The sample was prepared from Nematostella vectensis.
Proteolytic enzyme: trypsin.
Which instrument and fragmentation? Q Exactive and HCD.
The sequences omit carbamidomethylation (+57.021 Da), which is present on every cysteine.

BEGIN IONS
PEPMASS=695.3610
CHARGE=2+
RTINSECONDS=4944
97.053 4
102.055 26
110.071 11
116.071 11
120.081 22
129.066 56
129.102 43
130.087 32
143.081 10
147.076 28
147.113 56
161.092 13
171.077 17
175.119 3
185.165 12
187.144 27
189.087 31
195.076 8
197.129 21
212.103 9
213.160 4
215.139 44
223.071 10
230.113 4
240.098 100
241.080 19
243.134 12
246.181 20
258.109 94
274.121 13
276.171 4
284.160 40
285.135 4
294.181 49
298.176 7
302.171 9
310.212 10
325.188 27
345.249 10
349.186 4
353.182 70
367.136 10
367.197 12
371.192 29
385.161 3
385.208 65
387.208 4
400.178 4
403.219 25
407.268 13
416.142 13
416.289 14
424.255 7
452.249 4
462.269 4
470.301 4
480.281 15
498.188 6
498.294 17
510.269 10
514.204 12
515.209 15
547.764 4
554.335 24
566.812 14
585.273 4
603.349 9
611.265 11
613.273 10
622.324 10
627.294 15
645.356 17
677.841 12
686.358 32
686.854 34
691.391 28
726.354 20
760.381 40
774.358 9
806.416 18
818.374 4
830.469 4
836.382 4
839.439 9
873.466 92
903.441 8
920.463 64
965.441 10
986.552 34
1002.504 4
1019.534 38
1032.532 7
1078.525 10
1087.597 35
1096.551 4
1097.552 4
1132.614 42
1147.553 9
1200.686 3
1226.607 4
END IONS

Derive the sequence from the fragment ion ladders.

Neutral mass 1388.707 Da (precursor m/z 695.3610, 2+).

The y ladder begins at 19.018 (water plus a proton) and is read from the C-terminus:
y1 147.113: +128.095 = K
y2 294.181: +147.068 = F
y3 407.268: +113.087 = L/I
y4 554.335: +147.067 = F
y5 691.391: +137.056 = H
y6 806.416: +115.025 = D
y7 920.463: +114.047 = N
y8 1019.534: +99.071 = V
y9 1132.614: +113.080 = L/I
Gap from the last y ion to MH+: 257.10 = possibly A + W, or C(+57.02) + P, or E + Q

Here is the b series, read from the N-terminus and starting from a proton (1.007):
b2 258.109: +257.102 = possibly A + W, or C(+57.02) + P, or E + Q
b3 371.192: +113.083 = L/I
b ion 836.382: +465.190 = a gap, not read here
b ion 1096.551: +260.169 = possibly F + L/I
Gap between the last b ion and the whole peptide (MH+, less water): 275.15 = possibly F + K

Combined: <gap 257.102>LVNDHFLFK. These steps give only the mass of each gap. I and L are not distinguished.

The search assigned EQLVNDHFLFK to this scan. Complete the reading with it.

EQ weighs 257.101, for the gap of 257.102.
The peptide's calculated mass is 1388.709 Da.

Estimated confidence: near certain, 99%
Peak assignments:
mz,ion
102.055,a1
110.071,imm H
120.081,imm F
129.102,y1-H2O
130.087,y1-NH3
147.113,y1
185.165,internal LV-CO
213.160,internal LV
230.113,a2
240.098,b2-H2O
241.080,b2-NH3
258.109,b2
276.171,y2-H2O
285.135,internal HF
294.181,y2
353.182,b3-H2O
367.136,internal NDH
371.192,b3
407.268,y3
452.249,b4-H2O
510.269,y8++
514.204,internal NDHF
554.335,y4
566.812,y9++
622.324,y10-NH3++
686.358,p-H2O++
686.854,p-NH3++
691.391,y5
806.416,y6
818.374,b7-H2O
836.382,b7
903.441,y7-NH3
920.463,y7
965.441,b8-H2O
1002.504,y8-NH3
1019.534,y8
1078.525,b9-H2O
1096.551,b9
1097.552,b9 isotope
1132.614,y9